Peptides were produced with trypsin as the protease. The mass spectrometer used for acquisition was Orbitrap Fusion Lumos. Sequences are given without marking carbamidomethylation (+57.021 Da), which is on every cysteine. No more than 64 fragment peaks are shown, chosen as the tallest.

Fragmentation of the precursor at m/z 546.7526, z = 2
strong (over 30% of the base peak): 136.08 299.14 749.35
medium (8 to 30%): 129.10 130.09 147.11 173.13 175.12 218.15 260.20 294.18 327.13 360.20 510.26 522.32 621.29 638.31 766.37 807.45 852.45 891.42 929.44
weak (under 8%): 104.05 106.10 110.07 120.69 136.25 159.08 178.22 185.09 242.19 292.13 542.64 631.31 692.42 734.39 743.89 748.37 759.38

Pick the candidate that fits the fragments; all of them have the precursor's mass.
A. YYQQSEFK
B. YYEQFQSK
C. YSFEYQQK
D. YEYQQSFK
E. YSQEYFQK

A; YYQQSEFK.

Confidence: 0.99
Assignments: y1-H2O 129.10, y1-NH3 130.09, immonium Y 136.08, y1 147.11, int YQ 292.13, y2 294.18, a2 299.14, b2 327.13, y4 510.26, y5-NH3 621.29, y5 638.31, y6-H2O 748.37, y6-NH3 749.35, y6 766.37, y7 929.44